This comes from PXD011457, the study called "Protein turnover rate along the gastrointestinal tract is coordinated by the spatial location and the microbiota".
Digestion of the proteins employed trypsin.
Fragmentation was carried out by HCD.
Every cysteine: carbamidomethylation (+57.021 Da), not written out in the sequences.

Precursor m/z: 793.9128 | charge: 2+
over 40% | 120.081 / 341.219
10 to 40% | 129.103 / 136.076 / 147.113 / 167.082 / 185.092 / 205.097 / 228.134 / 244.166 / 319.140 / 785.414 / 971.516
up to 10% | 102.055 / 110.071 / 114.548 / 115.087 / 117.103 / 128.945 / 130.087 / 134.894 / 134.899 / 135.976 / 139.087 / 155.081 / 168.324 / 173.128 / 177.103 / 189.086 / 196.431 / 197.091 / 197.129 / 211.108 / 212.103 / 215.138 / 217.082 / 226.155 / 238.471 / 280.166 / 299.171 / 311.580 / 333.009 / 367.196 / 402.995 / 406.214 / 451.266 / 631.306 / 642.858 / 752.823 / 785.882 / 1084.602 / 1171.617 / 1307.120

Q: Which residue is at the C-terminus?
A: Residue: lysine (K).

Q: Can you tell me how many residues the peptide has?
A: 15 residues in total.

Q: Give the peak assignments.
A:
| m/z | ion |
|---|---|
| 120.081 | imm F |
| 129.103 | y1-H2O |
| 130.087 | y1-NH3 |
| 147.113 | y1 |
| 167.082 | internal PS-H2O |
| 177.103 | a2 |
| 185.092 | internal PS |
| 189.086 | internal ST |
| 205.097 | b2 |
| 212.103 | internal NP |
| 226.155 | y2-H2O |
| 244.166 | y2 |
| 319.140 | b3 |
| 341.219 | y3 |
| 451.266 | y4-H2O |
| 785.414 | y7 |
| 971.516 | y9 |
| 1084.602 | y10 |

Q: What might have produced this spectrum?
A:
* FGNPSISVSTQQPPK: 99%